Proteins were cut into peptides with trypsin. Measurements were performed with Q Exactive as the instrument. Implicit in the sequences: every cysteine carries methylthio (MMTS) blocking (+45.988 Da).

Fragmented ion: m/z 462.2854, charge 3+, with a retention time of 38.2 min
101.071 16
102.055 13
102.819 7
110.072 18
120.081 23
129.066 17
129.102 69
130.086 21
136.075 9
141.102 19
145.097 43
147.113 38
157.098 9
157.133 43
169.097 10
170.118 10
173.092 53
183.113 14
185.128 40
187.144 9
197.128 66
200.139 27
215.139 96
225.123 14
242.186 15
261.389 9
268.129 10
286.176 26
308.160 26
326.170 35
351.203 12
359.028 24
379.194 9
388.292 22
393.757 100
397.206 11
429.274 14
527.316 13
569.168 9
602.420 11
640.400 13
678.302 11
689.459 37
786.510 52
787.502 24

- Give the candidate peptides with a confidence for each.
  EITALAPSTIKIK (0.99)

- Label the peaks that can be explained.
  393.757 -> y7++, 215.139 -> a2, 129.102 -> y1-H2O, 786.510 -> y7, 147.113 -> y1, 689.459 -> y6, 326.170 -> b3-H2O, 286.176 -> ITA internal, 388.292 -> y3, 130.086 -> y1-NH3, 242.186 -> y2-H2O, 225.123 -> b2-H2O, 429.274 -> y8++, 527.316 -> PSTIK internal, 640.400 -> PSTIKI internal, 102.055 -> a1, 397.206 -> b4-H2O, 602.420 -> y5

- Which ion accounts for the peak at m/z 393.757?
  The peak at m/z 393.757 belongs to y7++, i.e. the last 7 residues (PSTIKIK), charge 2+.